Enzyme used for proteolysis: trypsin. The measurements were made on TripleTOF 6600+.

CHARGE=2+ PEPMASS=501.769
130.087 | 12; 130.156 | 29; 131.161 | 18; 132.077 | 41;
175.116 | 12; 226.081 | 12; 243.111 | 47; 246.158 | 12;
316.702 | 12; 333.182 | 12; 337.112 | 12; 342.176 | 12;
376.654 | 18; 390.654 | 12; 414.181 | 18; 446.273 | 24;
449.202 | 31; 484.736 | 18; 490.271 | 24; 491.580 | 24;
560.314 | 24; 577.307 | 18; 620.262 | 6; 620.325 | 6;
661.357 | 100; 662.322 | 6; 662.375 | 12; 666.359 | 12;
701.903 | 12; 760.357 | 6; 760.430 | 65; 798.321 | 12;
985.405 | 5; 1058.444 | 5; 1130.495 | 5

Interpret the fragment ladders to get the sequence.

The precursor ion (m/z 501.769, charge 2+) has a neutral mass of 1001.523 Da.

We read the y series from the C-terminus, starting from water plus a proton (19.018):
y1 175.116: +156.098 = R
y2 246.158: +71.042 = A
y3 333.182: +87.024 = S
y4 446.273: +113.091 = L/I
y5 560.314: +114.041 = N
y6 661.357: +101.043 = T
y7 760.430: +99.073 = V
From the final y ion to the full peptide (MH+): 242.10 = a gap, perhaps N + Q

In the b series, reading runs from the N-terminus and begins at a proton (1.007):
b2 243.111: +242.104 = a gap, perhaps N + Q
b3 342.176: +99.065 = V

So far the sequence reads [242.104 Da]VTNLSAR, with masses in place of the unread parts. L is written for L/I.

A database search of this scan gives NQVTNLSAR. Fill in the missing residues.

Gap 242.104 -> NQ (242.102)
Total: 1001.525 Da calculated, 1001.523 Da from the precursor.

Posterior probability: 0.99
Annotated peaks: 175.116 -> y1 +R; 246.158 -> y2 +A; 333.182 -> y3 +S; 446.273 -> y4 +L; 560.314 -> y5 +N; 661.357 -> y6 +T; 760.430 -> y7 +V; 243.111 -> b2 +NQ; 342.176 -> b3 +V; 226.081 -> b2-NH3